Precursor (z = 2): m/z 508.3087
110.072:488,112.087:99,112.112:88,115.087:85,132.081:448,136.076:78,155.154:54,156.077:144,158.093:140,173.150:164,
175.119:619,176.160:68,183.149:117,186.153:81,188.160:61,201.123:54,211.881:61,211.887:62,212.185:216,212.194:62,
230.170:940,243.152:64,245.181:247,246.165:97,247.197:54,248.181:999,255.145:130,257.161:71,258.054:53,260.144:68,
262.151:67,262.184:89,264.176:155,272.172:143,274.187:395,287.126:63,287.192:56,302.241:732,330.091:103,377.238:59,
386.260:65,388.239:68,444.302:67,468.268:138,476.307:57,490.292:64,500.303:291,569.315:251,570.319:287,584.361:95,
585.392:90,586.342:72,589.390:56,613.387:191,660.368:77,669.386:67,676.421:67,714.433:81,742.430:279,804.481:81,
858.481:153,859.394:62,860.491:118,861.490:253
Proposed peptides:
#1 [TMT6plex]-GVNLEVR | confident, 99%
Explained intensity: 31%
From protein: Iron-regulated ABC transporter ATPase subunit SufC (Synpcc7942_1736, Q31MF3)
Protein positions: 27-33
Taxon: Synechococcus elongatus
Ion assignments:
110.072:488 [none],112.087:99 [R-NH3 immonium],112.112:88 [none],115.087:85 [none],132.081:448 [none],136.076:78 [none],155.154:54 [none],156.077:144 [none],158.093:140 [y1-NH3],173.150:164 [none],
175.119:619 [y1],176.160:68 [none],183.149:117 [none],186.153:81 [none],188.160:61 [none],201.123:54 [none],211.881:61 [none],211.887:62 [none],212.185:216 [none],212.194:62 [none],
230.170:940 [whole tag],243.152:64 [none],245.181:247 [none],246.165:97 [none],247.197:54 [none],248.181:999 [none],255.145:130 [none],257.161:71 [y2-NH3],258.054:53 [none],260.144:68 [none],
262.151:67 [none],262.184:89 [none],264.176:155 [none],272.172:143 [none],274.187:395 [y2],287.126:63 [none],287.192:56 [b1],302.241:732 [none],330.091:103 [none],377.238:59 [none],
386.260:65 [b2],388.239:68 [none],444.302:67 [none],468.268:138 [none],476.307:57 [none],490.292:64 [none],500.303:291 [b3],569.315:251 [none],570.319:287 [none],584.361:95 [none],
585.392:90 [a4],586.342:72 [none],589.390:56 [none],613.387:191 [b4],660.368:77 [none],669.386:67 [none],676.421:67 [none],714.433:81 [a5],742.430:279 [b5],804.481:81 [none],
858.481:153 [none],859.394:62 [none],860.491:118 [none],861.490:253 [none]

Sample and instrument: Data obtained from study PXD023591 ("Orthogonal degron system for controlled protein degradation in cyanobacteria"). Origin (species): Synechococcus elongatus PCC 7942 = FACHB-805. Recorded for this sample: strain: PCC 7942; method: TMT labelling, nanoLC-MS/MS Q Exactive HF-X, HCD DDA; mixed conditions: uninduced, 2 h induced, 4 h induced degron system (3 replicates each). Protease used: trypsin.